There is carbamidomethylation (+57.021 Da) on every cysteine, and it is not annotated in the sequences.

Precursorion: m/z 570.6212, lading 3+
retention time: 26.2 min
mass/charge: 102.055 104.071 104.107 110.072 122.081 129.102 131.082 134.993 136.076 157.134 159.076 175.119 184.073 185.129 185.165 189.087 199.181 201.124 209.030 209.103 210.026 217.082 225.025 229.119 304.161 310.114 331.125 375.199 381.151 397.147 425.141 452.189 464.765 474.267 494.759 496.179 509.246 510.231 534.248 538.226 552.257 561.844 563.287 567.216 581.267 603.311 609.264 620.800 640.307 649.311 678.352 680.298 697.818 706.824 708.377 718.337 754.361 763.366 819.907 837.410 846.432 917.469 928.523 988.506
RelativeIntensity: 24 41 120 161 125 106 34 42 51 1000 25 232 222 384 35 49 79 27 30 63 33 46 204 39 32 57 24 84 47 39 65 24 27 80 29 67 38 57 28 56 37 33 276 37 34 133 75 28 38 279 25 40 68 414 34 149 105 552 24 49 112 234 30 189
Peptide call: ALLDGDHAAKDEVAER, 99%
PTMs: none
Calculated mass: 1708.8380 Da
Error: +2.2 ppm
Explained intensity: 72%
Observed mass: 1708.842 Da
Explained peaks:
imm(E)	102.055
imm(H)	110.072
a2	157.134
y1	175.119
b2	185.129
int(LD-CO)	201.124
int(HA)	209.103
int(LD)	229.119
y2	304.161
int(GDH)	310.114
y3	375.199
int(GDHA)	381.151
int(DGDH)	425.141
y4	474.267
y9 2+	494.759
y14 3+	509.246
y10 2+	563.287
y5	603.311
y11 2+	620.800
y12-H2O 2+	640.307
y12 2+	649.311
y13-H2O 2+	697.818
y13 2+	706.824
y6	718.337
y14-H2O 2+	754.361
y14 2+	763.366
y15 2+	819.907
y7	846.432
y8	917.469
y9	988.506

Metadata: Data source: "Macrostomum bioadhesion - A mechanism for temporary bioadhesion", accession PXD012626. The sample analysed here came from Macrostomum lignano. The sample: strain: DV1. Proteolysis was carried out with trypsin. Instrument: Q Exactive, HCD.